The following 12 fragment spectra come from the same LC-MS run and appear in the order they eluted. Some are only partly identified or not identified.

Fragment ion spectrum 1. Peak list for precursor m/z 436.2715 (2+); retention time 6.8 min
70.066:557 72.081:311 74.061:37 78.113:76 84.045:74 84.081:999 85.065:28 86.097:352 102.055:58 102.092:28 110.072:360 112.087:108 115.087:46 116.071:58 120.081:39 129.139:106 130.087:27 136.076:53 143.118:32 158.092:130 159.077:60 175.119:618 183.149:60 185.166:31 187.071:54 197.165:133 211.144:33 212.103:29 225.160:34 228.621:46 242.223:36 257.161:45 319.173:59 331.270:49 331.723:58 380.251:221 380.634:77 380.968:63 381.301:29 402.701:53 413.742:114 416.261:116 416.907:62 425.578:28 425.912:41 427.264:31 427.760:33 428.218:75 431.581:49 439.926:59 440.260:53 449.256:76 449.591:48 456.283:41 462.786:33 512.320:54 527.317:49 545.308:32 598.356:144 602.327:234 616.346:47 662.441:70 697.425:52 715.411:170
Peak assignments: y1 +R at 175.119, y4 +AAV at 416.261, y5 +E at 545.308, y6 +G at 602.327, y7 +L at 715.411, b4 at 456.283, b5 +A at 527.317, b6 +A at 598.356, b7 +V at 697.425, y1-NH3 at 158.092, y2-NH3 at 257.161, a1 at 129.139, a2 at 242.223, parent-H2O++ at 427.264, parent-NH3++ at 427.760, immonium V at 72.081, immonium E-H2O at 84.045, immonium K-NH3 at 84.081, immonium L/I at 86.097, immonium E at 102.055, immonium R-NH3 at 112.087
Putative peptide: (me2)-KLGEAAVR [fairly high]; else K(me2)LGEAAVR [very low]
Modified residues: dimethylation on the N-terminus
Molecular formula: C38H70N12O11
Error: -0.3 ppm
Organism: Mus musculus
Precursor neutral mass: 870.528 Da
Residues whose order the peaks leave open: none

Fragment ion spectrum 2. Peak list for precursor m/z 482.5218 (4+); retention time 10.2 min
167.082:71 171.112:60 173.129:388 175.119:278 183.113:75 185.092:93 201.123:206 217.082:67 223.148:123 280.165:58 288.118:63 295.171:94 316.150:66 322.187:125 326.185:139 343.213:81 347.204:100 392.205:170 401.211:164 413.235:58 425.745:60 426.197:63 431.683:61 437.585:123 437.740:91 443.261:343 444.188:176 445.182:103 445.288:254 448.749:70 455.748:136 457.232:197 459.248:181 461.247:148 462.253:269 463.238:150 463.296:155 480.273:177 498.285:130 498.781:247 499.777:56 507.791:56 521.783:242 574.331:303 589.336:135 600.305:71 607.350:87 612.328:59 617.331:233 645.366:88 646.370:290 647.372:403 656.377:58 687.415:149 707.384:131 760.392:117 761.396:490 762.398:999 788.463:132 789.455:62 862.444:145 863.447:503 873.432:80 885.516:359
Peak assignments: y1 +R at 175.119, y4 +GGK(me2) at 445.288, y4++ at 223.148, y5 +E at 574.331, y6 +L at 687.415, y7 +T at 788.463, y8 +P at 885.516, y8++ at 443.261, y11++ +SIQ at 607.350, y12+++ +P at 437.585, b2 +WK(me2) at 343.213, b3 +H at 480.273, b4 +H at 617.331, b6++ +PS at 401.211, b8++ +IQ at 521.783, y9-H2O++ at 498.285, y9-NH3++ at 498.781, b2-NH3 at 326.185, b4-NH3 at 600.305, b6-H2O++ at 392.205, b7-H2O++ at 448.749, b13-H2O++ at 761.396, a4 at 589.336, int. PS-H2O at 167.082, int. SI-CO at 173.129, int. SI-H2O at 183.113, int. PS at 185.092, int. SI at 201.123
Putative peptide: WK(me2)HHPSIQPTLEGGK(me2)R [fairly high]
Modified residues: dimethylation on K2 and dimethylation on K15
Molecular formula: C88H139N27O22
Error: -0.4 ppm
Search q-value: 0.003
Organism: Mus musculus
Precursor neutral mass: 1926.058 Da
Residues whose order the peaks leave open: W1-K2, I7-Q8, G13-K15

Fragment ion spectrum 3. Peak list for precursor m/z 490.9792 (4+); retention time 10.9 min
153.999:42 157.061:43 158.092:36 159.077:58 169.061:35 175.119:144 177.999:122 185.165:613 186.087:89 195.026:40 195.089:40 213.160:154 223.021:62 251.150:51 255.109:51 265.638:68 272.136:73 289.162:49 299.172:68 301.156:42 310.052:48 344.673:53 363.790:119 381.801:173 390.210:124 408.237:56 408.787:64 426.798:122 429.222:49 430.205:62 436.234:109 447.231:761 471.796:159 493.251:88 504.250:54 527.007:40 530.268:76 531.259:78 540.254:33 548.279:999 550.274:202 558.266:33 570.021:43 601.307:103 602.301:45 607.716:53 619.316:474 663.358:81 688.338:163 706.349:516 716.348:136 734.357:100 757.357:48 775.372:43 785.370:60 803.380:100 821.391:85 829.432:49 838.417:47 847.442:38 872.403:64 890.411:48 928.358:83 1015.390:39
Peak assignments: y1 +R at 175.119, y2 +N at 289.162, y3 +T at 390.210, y4 +G at 447.231, y5 +T at 548.279, y6 +A at 619.316, y7 +S at 706.349, y8 +C(cys) at 928.358, y9 +S at 1015.390, b2 +VL at 213.160, y1-NH3 at 158.092, y2-NH3 at 272.136, y4-H2O at 429.222, y4-NH3 at 430.205, y5-H2O at 530.268, y5-H2O++ at 265.638, y6-H2O at 601.307, y6-H2O++ at 301.156, y7-H2O at 688.338, y7-H2O++ at 344.673, a2 at 185.165, int. SA at 159.077, int. GQ at 186.087, int. HG at 195.089, int. LH at 251.150, int. LGQ at 299.172, int. SC(cys) at 310.052
Putative peptide: VLGQLHGGPSSC(cys)SATGTNR [fairly high]
Modified residues: cysteinylation on C12
Molecular formula: C77H129N27O29S2
Error: -0.7 ppm
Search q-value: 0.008
Organism: Achromobacter lyticus
Precursor neutral mass: 1959.888 Da
Residues whose order the peaks leave open: V1-L2, G3-S10

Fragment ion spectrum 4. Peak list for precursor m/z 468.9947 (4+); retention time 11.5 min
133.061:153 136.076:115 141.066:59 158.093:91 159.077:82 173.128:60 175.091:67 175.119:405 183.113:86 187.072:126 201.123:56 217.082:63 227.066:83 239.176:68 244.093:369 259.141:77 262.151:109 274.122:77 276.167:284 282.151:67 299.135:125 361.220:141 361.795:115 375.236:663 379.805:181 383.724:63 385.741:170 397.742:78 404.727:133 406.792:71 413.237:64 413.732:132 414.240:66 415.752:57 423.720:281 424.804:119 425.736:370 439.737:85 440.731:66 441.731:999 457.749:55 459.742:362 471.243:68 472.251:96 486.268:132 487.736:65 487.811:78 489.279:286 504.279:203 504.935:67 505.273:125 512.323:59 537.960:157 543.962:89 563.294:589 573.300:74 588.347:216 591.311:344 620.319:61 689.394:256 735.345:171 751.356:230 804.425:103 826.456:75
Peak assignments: y1 +R at 175.119, y2 +S at 262.151, y3 +V at 361.220, y4 +Q at 489.279, y5 +V at 588.347, y6 +T at 689.394, y7 +H at 826.456, y7++ at 413.732, y13+++ at 543.962, b2 +DQ at 244.093, b7++ at 459.742, y1-NH3 at 158.093, y4-NH3 at 472.251, y7-H2O++ at 404.727, b2-NH3 at 227.066, int. QVK(me2)Q at 512.323, immonium Y at 136.076
Putative peptide: DQVK(me2)QQYEHTVQVSR [medium]
Precursor neutral mass: 1871.950 Da

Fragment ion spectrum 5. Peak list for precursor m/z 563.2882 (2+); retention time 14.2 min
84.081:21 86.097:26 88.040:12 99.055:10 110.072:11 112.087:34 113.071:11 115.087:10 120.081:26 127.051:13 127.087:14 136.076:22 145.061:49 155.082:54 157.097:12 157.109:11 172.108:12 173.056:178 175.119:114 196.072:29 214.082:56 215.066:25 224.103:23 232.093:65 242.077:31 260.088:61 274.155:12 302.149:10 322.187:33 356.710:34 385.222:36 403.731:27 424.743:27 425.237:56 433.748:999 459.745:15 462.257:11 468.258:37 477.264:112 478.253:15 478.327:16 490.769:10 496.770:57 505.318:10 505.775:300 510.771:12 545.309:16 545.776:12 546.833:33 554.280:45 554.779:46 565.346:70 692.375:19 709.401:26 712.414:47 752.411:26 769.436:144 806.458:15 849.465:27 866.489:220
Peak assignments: y1 +R at 175.119, y2 +F at 322.187, y4 +SK(me2) at 565.346, y5 +F at 712.414, y5++ at 356.710, y6 +G at 769.436, y6++ at 385.222, y7 +P at 866.489, y7++ at 433.748, y8++ +S at 477.264, y9++ +G at 505.775, b2 +DG at 173.056, b3 +S at 260.088, y1-H2O at 157.109, y6-NH3 at 752.411, y7-NH3 at 849.465, y7-H2O++ at 424.743, y7-NH3++ at 425.237, y8-H2O++ at 468.258, y9-H2O++ at 496.770, b3-H2O at 242.077, a1 at 88.040, a2 at 145.061, a3 at 232.093, parent-H2O++ at 554.280, parent-NH3++ at 554.779, int. PG-CO at 127.087, int. PG at 155.082, int. PGF at 302.149, int. PGFSK(me2) at 545.309, int. PGFSK(me2)F at 692.375, immonium R-NH3 at 112.087, immonium F at 120.081
Putative peptide: DGSPGFSK(me2)FR [fairly high]
Modified residues: dimethylation on K8
Molecular formula: C51H76N14O15
Error: +0.3 ppm
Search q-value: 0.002
Organism: Mus musculus
Precursor neutral mass: 1124.562 Da
Residues whose order the peaks leave open: S7-K8

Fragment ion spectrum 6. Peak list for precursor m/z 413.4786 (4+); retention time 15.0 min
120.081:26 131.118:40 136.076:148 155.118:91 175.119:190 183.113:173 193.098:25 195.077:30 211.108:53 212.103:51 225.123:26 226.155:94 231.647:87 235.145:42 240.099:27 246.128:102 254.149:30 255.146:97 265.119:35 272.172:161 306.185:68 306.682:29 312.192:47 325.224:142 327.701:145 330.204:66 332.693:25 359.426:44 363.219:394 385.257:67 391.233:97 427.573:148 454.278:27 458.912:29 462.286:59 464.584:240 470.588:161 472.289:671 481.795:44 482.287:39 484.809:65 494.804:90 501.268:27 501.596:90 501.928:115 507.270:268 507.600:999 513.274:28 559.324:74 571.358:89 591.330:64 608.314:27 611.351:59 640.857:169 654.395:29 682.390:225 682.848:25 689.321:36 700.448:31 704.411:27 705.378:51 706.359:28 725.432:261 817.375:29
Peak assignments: y1 +R at 175.119, y3 +K(me2)M at 462.286, y3++ at 231.647, y4 +E at 591.330, y5 +L at 704.411, y7++ +K(me2)Q at 494.804, y7+++ at 330.204, y8++ +E at 559.324, y9++ +Y at 640.857, y9+++ at 427.573, y10++ +E at 705.378, y10+++ at 470.588, y11+++ +Q at 513.274, b2-NH3 at 225.123, immonium Y at 136.076
Putative peptide: IQEYEK(me2)QLEK(me2)MR [fairly high]
Modified residues: dimethylation on K6 and dimethylation on K10
Molecular formula: C73H123N19O22S
Error: +2.5 ppm
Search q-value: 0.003
Organism: Mus musculus
Precursor neutral mass: 1649.885 Da
Residues whose order the peaks leave open: K6-Q7, K10-M11

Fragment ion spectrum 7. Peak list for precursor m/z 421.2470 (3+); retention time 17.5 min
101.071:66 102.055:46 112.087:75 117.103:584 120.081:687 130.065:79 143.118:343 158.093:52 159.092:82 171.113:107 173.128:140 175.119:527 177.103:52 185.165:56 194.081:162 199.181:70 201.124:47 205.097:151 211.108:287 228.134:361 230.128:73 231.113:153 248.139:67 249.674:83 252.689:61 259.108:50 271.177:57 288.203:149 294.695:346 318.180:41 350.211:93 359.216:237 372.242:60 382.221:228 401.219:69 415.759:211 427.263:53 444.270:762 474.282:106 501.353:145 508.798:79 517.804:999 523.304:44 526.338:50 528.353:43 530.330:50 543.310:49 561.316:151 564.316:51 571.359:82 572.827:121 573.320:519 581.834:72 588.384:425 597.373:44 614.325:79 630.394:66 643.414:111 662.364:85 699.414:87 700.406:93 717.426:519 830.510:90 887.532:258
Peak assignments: y1 +R at 175.119, y2 +L at 288.203, y4 +GK(me2) at 501.353, y5 +S at 588.384, y5++ at 294.695, y6 +E at 717.426, y6++ at 359.216, y7 +I at 830.510, y7++ at 415.759, y8 +G at 887.532, y8++ at 444.270, y9++ +F at 517.804, y10++ +Q at 581.834, b2 +VQ at 228.134, y1-NH3 at 158.093, y2-NH3 at 271.177, y5-NH3 at 571.359, y6-H2O at 699.414, y6-NH3 at 700.406, y6-H2O++ at 350.211, y9-H2O++ at 508.798, y10-H2O++ at 572.827, y10-NH3++ at 573.320, b2-NH3 at 211.108, int. GI-CO at 143.118, int. GI at 171.113, int. FG-CO at 177.103, int. FG at 205.097, int. FGI at 318.180, immonium Q at 101.071, immonium E at 102.055, immonium R-NH3 at 112.087, immonium F at 120.081
Putative peptide: VQFGIESGK(me2)LR [fairly high]
Modified residues: dimethylation on K9
Molecular formula: C57H96N16O16
Error: +0.1 ppm
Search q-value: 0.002
Organism: Mus musculus
Precursor neutral mass: 1260.719 Da
Residues whose order the peaks leave open: G8-K9

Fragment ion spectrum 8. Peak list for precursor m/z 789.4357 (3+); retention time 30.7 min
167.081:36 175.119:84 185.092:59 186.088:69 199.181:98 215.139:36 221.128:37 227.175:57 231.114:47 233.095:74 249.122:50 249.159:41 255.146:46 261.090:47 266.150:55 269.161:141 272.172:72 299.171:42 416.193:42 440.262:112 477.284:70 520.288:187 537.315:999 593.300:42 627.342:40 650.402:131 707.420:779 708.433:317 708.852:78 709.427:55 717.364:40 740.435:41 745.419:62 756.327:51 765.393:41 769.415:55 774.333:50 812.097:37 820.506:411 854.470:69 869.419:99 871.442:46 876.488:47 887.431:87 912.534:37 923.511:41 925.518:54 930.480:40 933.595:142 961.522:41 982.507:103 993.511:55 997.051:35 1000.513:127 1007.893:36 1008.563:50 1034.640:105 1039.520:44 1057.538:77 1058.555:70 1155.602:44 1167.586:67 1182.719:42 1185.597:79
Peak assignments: y1 +R at 175.119, y2 +P at 272.172, y4 +PA at 440.262, y5 +P at 537.315, y5++ at 269.161, y6 +I at 650.402, y7 +G at 707.420, y8 +I at 820.506, y9 +L at 933.595, y10 +T at 1034.640, y14++ at 740.435, b2 +EM at 261.090, b8 at 887.431, b9 +L at 1000.513, b10 +G at 1057.538, b11 +Q at 1185.597, b11++ at 593.300, b13++ +FT at 717.364, y2-NH3 at 255.146, y5-NH3 at 520.288, b7-H2O at 756.327, b8-H2O at 869.419, b9-H2O at 982.507, b10-H2O at 1039.520, b11-H2O at 1167.586, b13-NH3++ at 708.852, b14-NH3++ at 765.393, a2 at 233.095, int. GQ at 186.088, int. LL-CO at 199.181, int. TL at 215.139, int. FT-CO at 221.128, int. LL at 227.175, int. FT-H2O at 231.114, int. FT at 249.122, int. PPA at 266.150, int. LGQ at 299.171
Putative peptide: EMAGDNK(me2)LLGQFTLIGIPPAPR [medium]
Precursor neutral mass: 2365.285 Da

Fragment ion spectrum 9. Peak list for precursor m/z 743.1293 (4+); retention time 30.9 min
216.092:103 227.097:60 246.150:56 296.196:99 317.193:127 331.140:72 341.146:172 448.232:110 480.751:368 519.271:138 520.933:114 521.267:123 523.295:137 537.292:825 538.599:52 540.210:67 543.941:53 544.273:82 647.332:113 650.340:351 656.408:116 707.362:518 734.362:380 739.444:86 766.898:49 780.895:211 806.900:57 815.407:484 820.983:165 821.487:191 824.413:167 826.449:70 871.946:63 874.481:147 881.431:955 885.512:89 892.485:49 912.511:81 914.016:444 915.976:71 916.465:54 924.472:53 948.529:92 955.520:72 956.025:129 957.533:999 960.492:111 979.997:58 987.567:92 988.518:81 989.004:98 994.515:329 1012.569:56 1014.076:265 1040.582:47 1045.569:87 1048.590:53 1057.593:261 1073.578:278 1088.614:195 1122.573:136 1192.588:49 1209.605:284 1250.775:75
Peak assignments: y3 +AAR at 317.193, y4 +M at 448.232, y5 +A at 519.271, y6 +Q at 647.332, y7 +S at 734.362, y8 +F at 881.431, y9 +I at 994.515, y10 +Q at 1122.573, y11 +S at 1209.605, b9 at 960.492, b9++ at 480.751, b10 +L at 1073.578, b10++ at 537.292, b12++ +PE at 650.340, b13++ +N at 707.362, b14++ +F at 780.895, b14+++ at 520.933, b15++ +S at 824.413, b17++ +IS at 924.472, y11-NH3 at 1192.588, b15-H2O++ at 815.407, b16-H2O++ at 871.946, int. PEN at 341.146, b14+++ isotope at 521.267
Putative peptide: K(me2)SSK(me2)AC(cam)GANLPENFSISQIFSQAMAAR [low]; else (me2)-KSSK(me2)AC(cam)GANLPENFSISQIFSQAMAAR [very low]
Organism: Mus musculus
Precursor neutral mass: 2968.488 Da

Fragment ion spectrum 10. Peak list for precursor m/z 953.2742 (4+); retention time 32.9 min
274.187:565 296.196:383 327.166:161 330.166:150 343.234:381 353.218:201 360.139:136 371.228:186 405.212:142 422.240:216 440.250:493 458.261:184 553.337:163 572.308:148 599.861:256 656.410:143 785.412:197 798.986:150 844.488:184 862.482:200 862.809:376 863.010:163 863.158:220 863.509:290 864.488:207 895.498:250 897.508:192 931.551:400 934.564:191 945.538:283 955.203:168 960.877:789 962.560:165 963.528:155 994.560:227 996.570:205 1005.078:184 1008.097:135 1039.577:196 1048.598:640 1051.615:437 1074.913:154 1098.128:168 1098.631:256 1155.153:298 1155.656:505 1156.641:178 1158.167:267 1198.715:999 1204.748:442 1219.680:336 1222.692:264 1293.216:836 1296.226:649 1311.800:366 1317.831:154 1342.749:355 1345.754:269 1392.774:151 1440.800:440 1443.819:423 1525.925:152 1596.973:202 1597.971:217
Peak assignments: y2 +VR at 274.187, y8 at 844.488, y9 +T at 945.538, y11 +PK(me2) at 1198.715, y11++ at 599.861, y12 +L at 1311.800, y12++ at 656.410, y14 +TI at 1525.925, y15 +A at 1596.973, y15++ at 798.986, y16++ +Q at 863.010, y17++ +H at 931.551, y18++ +F at 1005.078, y19++ +S at 1048.598, y20++ +V at 1098.128, y21++ +N at 1155.153, y22++ +E at 1219.680, y23++ +F at 1293.216, y23+++ at 862.482, y24++ +V at 1342.749, y24+++ at 895.498, y26++ +PV at 1440.800, y26+++ at 960.877, y27+++ +T at 994.560, b4 at 371.228, b5 +S at 458.261, y18-NH3++ at 996.570, y19-H2O++ at 1039.577, b4-H2O at 353.218, b5-H2O at 440.250, b6-H2O at 553.337, a4 at 343.234, int. PVV at 296.196, int. SLE at 330.166, int. EET at 360.139, int. PVVFE at 572.308, y23+++ isotope at 862.809, y16++ isotope at 863.509, y20++ isotope at 1098.631, y21++ isotope at 1155.656, y15 isotope at 1597.971
Putative peptide: SLGLSLEETPVVFENVSFHQATILPK(me2)TGTVALEVR [fairly high]
Modified residues: dimethylation on K26
Molecular formula: C173H281N43O53
Error: +1.6 ppm
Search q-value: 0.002
Organism: Mus musculus
Precursor neutral mass: 3809.068 Da
Residues whose order the peaks leave open: S1-L4, L6-E8, P10-V11, T22-I23, P25-K26, G28-E33, V34-R35

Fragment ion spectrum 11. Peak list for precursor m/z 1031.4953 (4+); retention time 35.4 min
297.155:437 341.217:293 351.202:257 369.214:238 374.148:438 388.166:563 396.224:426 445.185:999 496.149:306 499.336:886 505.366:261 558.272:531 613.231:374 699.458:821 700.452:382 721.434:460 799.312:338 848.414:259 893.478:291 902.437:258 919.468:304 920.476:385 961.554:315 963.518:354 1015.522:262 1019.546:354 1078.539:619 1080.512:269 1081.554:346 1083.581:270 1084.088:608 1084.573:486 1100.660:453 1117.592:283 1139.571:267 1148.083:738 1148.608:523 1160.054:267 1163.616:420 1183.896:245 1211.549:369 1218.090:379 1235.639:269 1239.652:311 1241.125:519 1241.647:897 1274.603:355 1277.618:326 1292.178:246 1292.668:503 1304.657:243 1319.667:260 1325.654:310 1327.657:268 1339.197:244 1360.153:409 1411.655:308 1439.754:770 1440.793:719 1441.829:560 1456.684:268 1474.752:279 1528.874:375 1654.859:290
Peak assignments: y4 at 499.336, y6 +SI at 699.458, y8 +FD at 961.554, y10 +MA at 1163.616, y11 +E at 1292.668, y12 +F at 1439.754, y19++ at 1078.539, y20++ +Y at 1160.054, y22++ +DN at 1274.603, b3 +INC(cam) at 388.166, b5 +VA at 558.272, int. PGTI at 369.214, int. NC(cam)V at 374.148, int. NC(cam)VA at 445.185
Putative peptide: INC(cam)VAPGTIYSQTAVDNYGEMGQTLFEMAFDSIPAK(me2)R [low]
Precursor neutral mass: 4121.952 Da

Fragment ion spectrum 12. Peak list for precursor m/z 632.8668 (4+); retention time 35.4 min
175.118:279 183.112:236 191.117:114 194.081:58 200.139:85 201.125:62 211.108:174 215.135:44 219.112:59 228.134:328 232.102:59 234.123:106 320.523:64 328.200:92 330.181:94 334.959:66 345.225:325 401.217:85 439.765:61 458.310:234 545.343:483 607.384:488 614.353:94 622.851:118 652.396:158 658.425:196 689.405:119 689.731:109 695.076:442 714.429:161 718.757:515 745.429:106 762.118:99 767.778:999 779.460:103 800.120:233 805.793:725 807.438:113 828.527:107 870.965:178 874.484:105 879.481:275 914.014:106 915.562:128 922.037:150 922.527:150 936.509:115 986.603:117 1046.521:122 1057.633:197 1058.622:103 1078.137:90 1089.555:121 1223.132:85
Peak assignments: y1 +R at 175.118, y3 +GL at 345.225, y4 +I at 458.310, y5 +S at 545.343, y6 +L at 658.425, y8 +GL at 828.527, y9 +S at 915.562, y10 +A at 986.603, y11 +A at 1057.633, y12++ +K(me2) at 607.384, y14++ +VD at 714.429, y18+++ at 652.396, y19+++ +Q at 695.076, y20+++ +A at 718.757, y21+++ +F at 767.778, y22+++ +N at 805.793, b2 +LN at 228.134, b14++ at 807.438, b16++ +SG at 879.481, y3-NH3 at 328.200, b2-NH3 at 211.108, b16-NH3++ at 870.965, a2 at 200.139, int. LS-H2O at 183.112, int. FA-CO at 191.117, int. LS at 201.125, int. FA at 219.112
Putative peptide: LNFAQLK(me2)EEVDK(me2)AASGLLSIGLR [medium]
Precursor neutral mass: 2527.438 Da

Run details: The specimen is from Mus musculus. Sample conditions: strain: C57BL/6; material: liver; health: healthy adult male; extract: tryptic and Lys-C peptides; mix: light and heavy dimethyl-labelled liver digest 1:1. Proteins were cut into peptides with trypsin. The instrument in this experiment was Q Exactive.